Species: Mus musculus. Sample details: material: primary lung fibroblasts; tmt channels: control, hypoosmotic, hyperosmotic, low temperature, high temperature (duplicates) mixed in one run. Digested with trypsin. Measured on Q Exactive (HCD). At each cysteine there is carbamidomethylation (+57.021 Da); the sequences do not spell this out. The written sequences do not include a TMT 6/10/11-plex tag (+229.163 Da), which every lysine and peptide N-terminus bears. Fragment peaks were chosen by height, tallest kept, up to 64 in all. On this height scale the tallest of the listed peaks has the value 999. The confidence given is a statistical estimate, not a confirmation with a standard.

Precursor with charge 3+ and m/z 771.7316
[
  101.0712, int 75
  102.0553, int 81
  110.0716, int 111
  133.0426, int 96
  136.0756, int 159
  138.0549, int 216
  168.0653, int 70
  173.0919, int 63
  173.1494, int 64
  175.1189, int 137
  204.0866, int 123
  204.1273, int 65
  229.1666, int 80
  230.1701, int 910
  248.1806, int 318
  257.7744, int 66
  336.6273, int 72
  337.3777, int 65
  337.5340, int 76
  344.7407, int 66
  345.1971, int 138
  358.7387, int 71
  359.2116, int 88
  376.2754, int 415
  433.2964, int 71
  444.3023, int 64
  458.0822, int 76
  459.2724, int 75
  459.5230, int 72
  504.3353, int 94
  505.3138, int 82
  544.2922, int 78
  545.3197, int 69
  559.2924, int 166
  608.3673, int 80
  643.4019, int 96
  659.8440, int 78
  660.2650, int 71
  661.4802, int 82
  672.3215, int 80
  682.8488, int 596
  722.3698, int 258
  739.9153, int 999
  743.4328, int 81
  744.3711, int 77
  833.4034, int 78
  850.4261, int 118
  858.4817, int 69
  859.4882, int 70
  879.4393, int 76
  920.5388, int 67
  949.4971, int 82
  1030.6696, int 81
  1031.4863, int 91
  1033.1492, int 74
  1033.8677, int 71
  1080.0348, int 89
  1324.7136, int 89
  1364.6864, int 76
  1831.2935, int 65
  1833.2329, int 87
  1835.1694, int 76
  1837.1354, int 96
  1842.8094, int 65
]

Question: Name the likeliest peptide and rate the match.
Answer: EKPFECDVQGCEK [99%]

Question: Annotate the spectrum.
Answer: imm(Q) 101.0712, imm(E) 102.0553, imm(C(cam)) 133.0426, intact tag 230.1701, b2++ 358.7387, b1+ 359.2116, y1+ 376.2754, y2+ 505.3138, b5++ 545.3197, b7++ 682.8488, y4+ 722.3698, y5-NH3+ 833.4034, y5+ 850.4261, y6+ 949.4971, b7+ 1364.6864

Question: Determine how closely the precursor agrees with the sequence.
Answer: The error is -0.9 ppm relative to the theoretical m/z of 771.7323.

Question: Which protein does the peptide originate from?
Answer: Metal regulatory transcription factor 1 (Mtf1, Q07243), residues 196 to 208.

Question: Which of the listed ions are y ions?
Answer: y1, y2, y4, y5 and y6.

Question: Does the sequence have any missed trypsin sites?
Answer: Zero missed sites.